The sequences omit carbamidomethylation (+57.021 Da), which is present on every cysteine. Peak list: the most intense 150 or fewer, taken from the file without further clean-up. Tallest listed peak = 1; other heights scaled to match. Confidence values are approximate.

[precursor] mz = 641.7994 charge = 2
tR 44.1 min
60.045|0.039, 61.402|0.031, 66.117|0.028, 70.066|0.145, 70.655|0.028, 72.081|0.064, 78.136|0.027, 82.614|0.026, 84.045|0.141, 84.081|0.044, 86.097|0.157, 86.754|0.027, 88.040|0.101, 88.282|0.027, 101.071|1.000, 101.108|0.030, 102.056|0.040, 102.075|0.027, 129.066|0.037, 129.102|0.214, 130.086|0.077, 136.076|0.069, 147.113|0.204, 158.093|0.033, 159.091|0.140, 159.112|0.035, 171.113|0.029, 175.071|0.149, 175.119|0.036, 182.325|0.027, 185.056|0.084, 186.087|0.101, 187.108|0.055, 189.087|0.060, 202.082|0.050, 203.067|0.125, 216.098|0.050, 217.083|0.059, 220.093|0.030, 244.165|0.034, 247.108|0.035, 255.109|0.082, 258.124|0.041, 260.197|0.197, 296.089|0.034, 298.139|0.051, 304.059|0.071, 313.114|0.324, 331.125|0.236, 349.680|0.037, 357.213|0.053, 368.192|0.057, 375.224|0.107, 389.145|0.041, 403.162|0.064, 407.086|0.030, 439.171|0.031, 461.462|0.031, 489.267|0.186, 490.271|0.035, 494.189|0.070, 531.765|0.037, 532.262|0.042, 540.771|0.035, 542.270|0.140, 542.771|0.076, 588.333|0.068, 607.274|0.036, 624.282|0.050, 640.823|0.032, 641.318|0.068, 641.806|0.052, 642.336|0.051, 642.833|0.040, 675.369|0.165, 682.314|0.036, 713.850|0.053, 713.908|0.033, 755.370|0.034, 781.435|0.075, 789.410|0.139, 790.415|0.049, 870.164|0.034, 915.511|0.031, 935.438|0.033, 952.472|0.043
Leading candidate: DSQYNSVNDLK [99%]
Mods: none
Molecular formula: C53H83N15O22
Backbone bonds with an ion: 9 of 10
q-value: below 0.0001
Protein: Ca3427-like PBP 2 domain-containing protein (CNAG_04749, J9W0B9)
Residues: 92-102
Taxon: Cryptococcus neoformans
Measured neutral mass: 1281.584 Da
Residues whose order the peaks leave open: D1-S2
Matched peaks:
| m/z | ion |
|---|---|
| 60.045 | imm S |
| 72.081 | imm V |
| 84.045 | imm Q-17 |
| 84.081 | imm K-17 |
| 86.097 | imm L/I |
| 88.040 | a1 |
| 101.071 | imm Q |
| 101.108 | imm K |
| 102.075 | imm Q M+1 |
| 129.102 | y1-18 |
| 130.086 | y1-17 |
| 136.076 | imm Y |
| 147.113 | y1 |
| 159.112 | internal SV-28 |
| 175.071 | a2 |
| 185.056 | b2-18 |
| 187.108 | internal SV |
| 202.082 | internal NS |
| 203.067 | b2 |
| 216.098 | internal SQ |
| 260.197 | y2 |
| 313.114 | b3-18 |
| 331.125 | b3 |
| 357.213 | y3-18 |
| 375.224 | y3 |
| 489.267 | y4 |
| 490.271 | y4 M+1 |
| 494.189 | b4 |
| 531.765 | y9-18^2 |
| 532.262 | y9-17^2 |
| 540.771 | y9^2 |
| 588.333 | y5 |
| 675.369 | y6 |
| 789.410 | y7 |
| 790.415 | y7 M+1 |
| 952.472 | y8 |

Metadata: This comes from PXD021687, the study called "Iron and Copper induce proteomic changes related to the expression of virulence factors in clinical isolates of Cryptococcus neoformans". The sample derives from Cryptococcus neoformans VNI. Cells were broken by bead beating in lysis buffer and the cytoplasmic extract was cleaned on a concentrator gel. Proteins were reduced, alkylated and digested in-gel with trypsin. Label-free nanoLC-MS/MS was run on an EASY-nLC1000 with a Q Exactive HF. Sample conditions: strain: clinical isolate 2807 (VNI); material: cytoplasmic protein extract of yeast cells; medium: minimal medium. Enzyme: trypsin. Note that the instrument was Q Exactive HF.